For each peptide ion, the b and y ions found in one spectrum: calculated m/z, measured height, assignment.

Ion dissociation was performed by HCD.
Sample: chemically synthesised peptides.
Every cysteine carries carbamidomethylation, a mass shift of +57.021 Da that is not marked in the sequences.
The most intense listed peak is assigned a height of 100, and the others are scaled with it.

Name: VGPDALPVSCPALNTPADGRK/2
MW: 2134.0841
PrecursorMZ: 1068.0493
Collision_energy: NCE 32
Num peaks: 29
360.235 33 y3+
369.177 8 b4+
440.214 21 b5+
475.262 2 y4+
553.298 26 b6+
570.312 1 y11++
643.352 20 y6+
650.351 4 b7+
693.843 3 y13++
743.378 1 y14++
744.400 8 y7+
749.419 3 b8+
791.904 29 y15++
836.451 2 b9+
848.446 6 y16++
858.443 10 y8+
883.965 4 y17++
971.527 6 y9+
990.004 3 y19++
996.482 3 b10+
1018.515 4 y20++
1042.564 2 y10+
1139.617 31 y11+
1299.647 11 y12+
1386.679 20 y13+
1485.748 5 y14+
1582.801 100 y15+
1695.885 4 y16+
1766.922 2 y17+

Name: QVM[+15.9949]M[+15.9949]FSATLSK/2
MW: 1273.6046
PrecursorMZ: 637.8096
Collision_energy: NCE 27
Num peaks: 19
147.113 25 y1+
228.134 31 b2+
234.145 83 y2+
347.229 31 y3+
375.170 9 b3+
448.277 34 y4+
450.728 4 y8++
519.314 31 y5+
522.205 3 b4+
524.246 94 y9++
573.780 19 y10++
606.346 100 y6+
669.273 3 b5+
753.414 77 y7+
900.450 59 y8+
928.390 1 b8+
1047.485 60 y9+
1128.506 2 b10+
1146.553 3 y10+

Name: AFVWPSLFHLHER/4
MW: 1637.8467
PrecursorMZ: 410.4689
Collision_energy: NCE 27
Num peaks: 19
175.119 15 y1+
219.113 27 b2+
277.656 2 y4++
304.162 9 y2+
318.181 13 b3+
346.185 27 y5++
379.205 24 y9+++
419.720 25 y6++
441.220 24 y3+
476.262 31 y7++
504.261 5 b4+
519.778 37 y8++
554.305 34 y4+
568.304 100 y9++
661.344 9 y10++
691.363 21 y5+
838.432 14 y6+
951.516 7 y7+
1038.548 5 y8+

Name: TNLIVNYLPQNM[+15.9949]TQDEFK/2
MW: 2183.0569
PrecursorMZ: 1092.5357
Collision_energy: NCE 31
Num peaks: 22
147.113 4 y1+
216.098 78 b2+
294.181 6 y2+
329.182 100 b3+
423.224 1 y3+
442.266 25 b4+
538.251 6 y4+
541.334 10 b5+
627.277 5 y10++
655.377 4 b6+
666.309 6 y5+
767.357 14 y6+
818.441 15 b7+
914.392 4 y7+
931.525 4 b8+
1028.435 8 y8+
1156.494 2 y9+
1253.547 90 y10+
1366.631 16 y11+
1529.694 8 y12+
1643.737 8 y13+
1742.805 6 y14+

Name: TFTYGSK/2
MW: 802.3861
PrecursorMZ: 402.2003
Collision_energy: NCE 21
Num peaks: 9
147.113 6 y1+
234.145 2 y2+
249.123 26 b2+
291.166 6 y3+
350.171 3 b3+
351.676 4 y6++
454.230 10 y4+
555.277 100 y5+
702.346 11 y6+

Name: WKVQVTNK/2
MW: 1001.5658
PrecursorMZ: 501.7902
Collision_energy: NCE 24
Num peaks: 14
147.113 4 y1+
261.156 5 y2+
315.182 19 b2+
362.203 8 y3+
408.751 15 y7++
414.250 10 b3+
461.272 7 y4+
542.309 3 b4+
589.330 22 y5+
641.377 3 b5+
688.399 100 y6+
742.425 3 b6+
816.494 18 y7+
856.468 4 b7+

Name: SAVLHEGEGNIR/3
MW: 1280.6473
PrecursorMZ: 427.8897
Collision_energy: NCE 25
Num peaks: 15
159.076 26 b2+
175.119 2 y1+
258.145 3 b3+
288.203 2 y2+
402.246 1 y3+
456.220 67 y8++
459.267 8 y4+
512.762 45 y9++
562.296 100 y10++
588.310 3 y5+
597.815 27 y11++
637.330 6 b6+
645.331 17 y6+
774.374 21 y7+
911.433 7 y8+

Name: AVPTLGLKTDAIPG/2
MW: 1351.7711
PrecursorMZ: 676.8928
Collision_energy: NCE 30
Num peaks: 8
171.113 2 b2+
173.092 100 y2+
369.213 2 b4+
482.297 4 b5+
539.319 1 b6+
652.403 3 b7+
1067.609 6 b11+
1180.694 7 b12+